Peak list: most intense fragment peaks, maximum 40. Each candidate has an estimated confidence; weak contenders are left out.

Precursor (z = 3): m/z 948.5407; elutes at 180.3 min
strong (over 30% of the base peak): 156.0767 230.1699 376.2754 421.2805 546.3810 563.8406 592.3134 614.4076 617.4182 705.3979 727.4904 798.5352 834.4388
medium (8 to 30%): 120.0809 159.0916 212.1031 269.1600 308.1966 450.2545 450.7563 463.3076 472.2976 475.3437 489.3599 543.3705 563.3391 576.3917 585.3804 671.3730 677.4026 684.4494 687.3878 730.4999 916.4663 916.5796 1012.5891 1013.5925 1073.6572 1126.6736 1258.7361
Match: [+229.1629]-SILALAFQANPNSEEIWLAAVK[+229.1629] (secure)
Elemental formula: C126[13C]8H213N29[15N]2O36; Precursor error: +0.1 ppm; Share of listed intensity explained: 44%; Bond coverage: 12 of 21; Protein: Pre-mRNA-processing factor 6 (PRPF6, O94906); Location: 629-650; Protein's organism: Homo sapiens; Measured neutral mass: 2842.600 Da; Order not shown by the fragments: S1-L3, F7-Q8, A9-N10, P11-I16
Marked peaks: 376.2754: y1 | 475.3437: y2 | 546.3810: y3 | 617.4182: y4 | 730.4999: y5 | 916.5796: y6 | 543.3705: b3 | 614.4076: b4 | 727.4904: b5 | 798.5352: b6 | 1073.6572: b8 | 1258.7361: b10 | 1126.6736: b9-H2O | 120.0809: immonium F | 159.0916: immonium W | 230.1699: intact tag

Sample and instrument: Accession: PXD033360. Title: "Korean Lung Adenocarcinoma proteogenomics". Organism: Homo sapiens. The sample: material: lung tissue; clinical group: never-smoker lung adenocarcinoma without EGFR or ALK alteration; extract: tryptic peptides, high-pH reversed-phase fraction, global proteome; fraction: 2. Proteolytic enzyme: trypsin. Instrument: Q Exactive (fragmentation by HCD).